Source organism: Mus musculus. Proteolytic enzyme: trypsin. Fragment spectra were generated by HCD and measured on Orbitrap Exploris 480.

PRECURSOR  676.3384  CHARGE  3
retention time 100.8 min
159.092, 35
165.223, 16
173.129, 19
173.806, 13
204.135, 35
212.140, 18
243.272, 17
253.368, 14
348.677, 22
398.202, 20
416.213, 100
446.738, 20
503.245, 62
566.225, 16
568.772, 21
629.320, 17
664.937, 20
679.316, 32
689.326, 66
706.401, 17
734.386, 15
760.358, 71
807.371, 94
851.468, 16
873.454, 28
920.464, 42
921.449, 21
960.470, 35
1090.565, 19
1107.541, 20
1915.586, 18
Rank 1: LQGHQDQIFSLAWSPDGK
Assignment confidence: very strong, 99%
Modifications: none | Chemical formula: C91H135N25O28 | Calculated monoisotopic mass: 2025.9908 Da | Precursor error: +1.2 ppm | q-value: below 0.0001 | Protein: Coronin-7 (Coro7, Q9D2V7) | Residues the ladder does not order: L1-D6, P15-D16, G17-K18
Peak identities:
159.092	W immonium
204.135	y2
398.202	y4-H2O
416.213	y4
503.245	y5
568.772	b10-H2O++
679.316	b6
689.326	y6
760.358	y7
807.371	b7
873.454	y8
920.464	b8
960.470	y9
1107.541	y10